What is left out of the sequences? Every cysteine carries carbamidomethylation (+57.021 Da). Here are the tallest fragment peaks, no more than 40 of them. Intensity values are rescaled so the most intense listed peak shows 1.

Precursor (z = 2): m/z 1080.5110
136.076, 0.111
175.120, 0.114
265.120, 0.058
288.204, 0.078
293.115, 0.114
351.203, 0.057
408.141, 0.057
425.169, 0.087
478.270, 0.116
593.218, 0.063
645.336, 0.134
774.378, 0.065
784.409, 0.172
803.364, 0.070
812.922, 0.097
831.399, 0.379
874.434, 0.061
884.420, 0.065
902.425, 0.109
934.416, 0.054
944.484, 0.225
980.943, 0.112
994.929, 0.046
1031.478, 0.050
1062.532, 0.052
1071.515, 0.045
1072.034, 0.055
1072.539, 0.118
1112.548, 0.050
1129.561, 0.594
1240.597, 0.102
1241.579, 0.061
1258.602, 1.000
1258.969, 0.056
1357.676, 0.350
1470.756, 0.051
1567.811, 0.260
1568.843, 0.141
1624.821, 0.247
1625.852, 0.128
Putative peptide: YEDQGPLVEGQLGENNELR - confident
Modifications: none; Molecular formula: C91H142N26O35; Calculated mass: 2159.0131 Da; Mass error: -2.6 ppm; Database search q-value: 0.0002; Stretches of unproven order: Y1-E2, N15-E17
Peaks accounted for:
136.076,immonium Y
175.120,y1
265.120,a2
288.204,y2
293.115,b2
408.141,b3
593.218,b5
645.336,y5
774.378,y6
784.409,y14(2+)
803.364,b7
812.922,y15(2+)
831.399,y7
874.434,a8
884.420,b8-H2O
902.425,b8
944.484,y8
1031.478,b9
1071.515,precursor-H2O(2+)
1072.539,y9
1112.548,y10-NH3
1129.561,y10
1240.597,y11-H2O
1241.579,y11-NH3
1258.602,y11
1357.676,y12
1470.756,y13
1567.811,y14
1624.821,y15

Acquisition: Proteolysis: trypsin. Measured on LTQ Orbitrap Elite (HCD).